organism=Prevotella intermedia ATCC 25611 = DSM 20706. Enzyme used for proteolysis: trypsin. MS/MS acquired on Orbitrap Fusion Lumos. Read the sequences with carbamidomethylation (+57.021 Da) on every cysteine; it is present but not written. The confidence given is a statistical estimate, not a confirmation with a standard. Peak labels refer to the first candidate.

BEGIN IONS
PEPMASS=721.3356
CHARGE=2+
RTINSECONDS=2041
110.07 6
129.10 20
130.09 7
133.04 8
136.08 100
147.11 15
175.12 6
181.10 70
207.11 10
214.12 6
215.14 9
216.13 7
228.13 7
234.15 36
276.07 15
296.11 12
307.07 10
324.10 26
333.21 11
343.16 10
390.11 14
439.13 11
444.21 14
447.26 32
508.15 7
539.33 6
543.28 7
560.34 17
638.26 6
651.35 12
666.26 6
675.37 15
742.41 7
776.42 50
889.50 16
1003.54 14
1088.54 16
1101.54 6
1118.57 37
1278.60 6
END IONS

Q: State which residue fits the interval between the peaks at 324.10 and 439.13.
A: The residue matching the gap of 115.03 is aspartate (D), residue mass 115.03.

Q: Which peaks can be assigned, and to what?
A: y(1)-H2O+ 129.10 | y(1)-NH3+ 130.09 | Imm-C(cam) 133.04 | Imm-Y 136.08 | y(1)+ 147.11 | internal-NV 214.12 | internal-LT 215.14 | y(2)-H2O+ 216.13 | internal-NL 228.13 | y(2)+ 234.15 | internal-CD 276.07 | a(2)+ 296.11 | b(2)+ 324.10 | y(3)+ 333.21 | internal-DNL 343.16 | internal-CDN 390.11 | b(3)+ 439.13 | internal-DNLT 444.21 | y(4)+ 447.26 | y(5)+ 560.34 | a(5)+ 638.26 | b(5)+ 666.26 | y(6)+ 675.37 | y(7)+ 776.42 | y(8)+ 889.50 | y(9)+ 1003.54 | y(10)-NH3+ 1101.54 | y(10)+ 1118.57 | y(11)+ 1278.60

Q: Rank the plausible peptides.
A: YCDNLTDINVSK
Conf.: confident, 99%

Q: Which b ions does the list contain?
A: b2, b3 and b5.

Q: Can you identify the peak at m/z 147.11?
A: m/z 147.11 is identified as y(1)+, representing the last residue (K), charge 1+.